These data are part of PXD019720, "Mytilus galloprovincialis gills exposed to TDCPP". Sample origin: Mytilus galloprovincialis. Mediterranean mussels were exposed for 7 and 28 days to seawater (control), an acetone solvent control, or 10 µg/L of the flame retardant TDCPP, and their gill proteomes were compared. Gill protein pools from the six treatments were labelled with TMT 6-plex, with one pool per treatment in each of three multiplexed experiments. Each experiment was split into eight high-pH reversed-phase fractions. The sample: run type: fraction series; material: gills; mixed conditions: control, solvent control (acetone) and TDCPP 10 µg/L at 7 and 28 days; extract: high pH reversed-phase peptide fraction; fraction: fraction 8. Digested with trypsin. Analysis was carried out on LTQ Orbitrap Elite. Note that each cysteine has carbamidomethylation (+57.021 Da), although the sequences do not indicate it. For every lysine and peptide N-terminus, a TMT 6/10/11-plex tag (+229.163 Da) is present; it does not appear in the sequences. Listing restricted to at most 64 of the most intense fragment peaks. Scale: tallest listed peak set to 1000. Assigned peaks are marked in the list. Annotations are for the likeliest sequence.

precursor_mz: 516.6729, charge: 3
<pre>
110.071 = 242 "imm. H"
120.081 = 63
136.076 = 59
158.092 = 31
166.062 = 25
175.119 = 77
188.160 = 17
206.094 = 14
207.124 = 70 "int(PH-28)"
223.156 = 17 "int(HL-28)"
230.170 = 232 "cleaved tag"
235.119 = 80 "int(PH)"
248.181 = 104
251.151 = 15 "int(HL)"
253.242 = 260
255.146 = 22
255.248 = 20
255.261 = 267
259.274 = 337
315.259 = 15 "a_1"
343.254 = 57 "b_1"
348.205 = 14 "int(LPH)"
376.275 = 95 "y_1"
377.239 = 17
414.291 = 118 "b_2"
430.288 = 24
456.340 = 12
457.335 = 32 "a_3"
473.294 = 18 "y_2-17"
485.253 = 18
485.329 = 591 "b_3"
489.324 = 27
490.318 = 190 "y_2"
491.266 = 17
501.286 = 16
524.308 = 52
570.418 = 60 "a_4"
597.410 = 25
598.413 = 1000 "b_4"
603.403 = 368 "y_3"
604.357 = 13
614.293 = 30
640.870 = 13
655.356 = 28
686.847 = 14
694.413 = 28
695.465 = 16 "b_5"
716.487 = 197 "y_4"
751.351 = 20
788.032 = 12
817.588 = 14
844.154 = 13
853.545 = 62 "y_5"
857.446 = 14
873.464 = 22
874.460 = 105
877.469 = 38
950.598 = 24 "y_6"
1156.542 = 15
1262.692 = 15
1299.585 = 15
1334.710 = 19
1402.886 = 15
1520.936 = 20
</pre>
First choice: LAALPHLLNK
Chance of being right: 0.99
PTMs: only the fixed ones | Monoisotopic mass: 1546.9965 Da | Precursor mass error: +0.3 ppm | Backbone bonds with an ion: 9 of 9 | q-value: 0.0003 | Precursor neutral mass: 1546.997 Da